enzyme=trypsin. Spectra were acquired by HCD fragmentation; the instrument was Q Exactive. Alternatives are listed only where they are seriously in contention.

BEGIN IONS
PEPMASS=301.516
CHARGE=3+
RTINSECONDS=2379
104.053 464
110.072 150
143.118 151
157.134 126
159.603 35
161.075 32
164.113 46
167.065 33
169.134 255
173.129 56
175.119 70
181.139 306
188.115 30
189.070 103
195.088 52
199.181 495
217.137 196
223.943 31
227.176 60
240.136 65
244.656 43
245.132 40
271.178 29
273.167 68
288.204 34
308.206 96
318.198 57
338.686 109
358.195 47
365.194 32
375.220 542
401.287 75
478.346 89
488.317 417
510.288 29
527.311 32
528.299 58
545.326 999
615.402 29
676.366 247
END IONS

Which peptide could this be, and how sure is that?
LIMGIGHR[+6.0201] (0.99)

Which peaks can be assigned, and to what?
ion	m/z
immonium M	104.05
immonium H	110.07
y2++	159.60
internal MG-CO	161.08
y1-NH3+	164.11
y1+	181.14
y3++	188.12
internal MG	189.07
internal GH	195.09
a2+	199.18
internal IM-CO	217.14
b2+	227.18
y4++	244.66
internal IM	245.13
y5++	273.17
y2+	318.20
y6++	338.69
y3-NH3+	358.20
internal GIGH	365.19
y3+	375.22
y5-NH3+	528.30
y5+	545.33
y6+	676.37

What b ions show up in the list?
b2.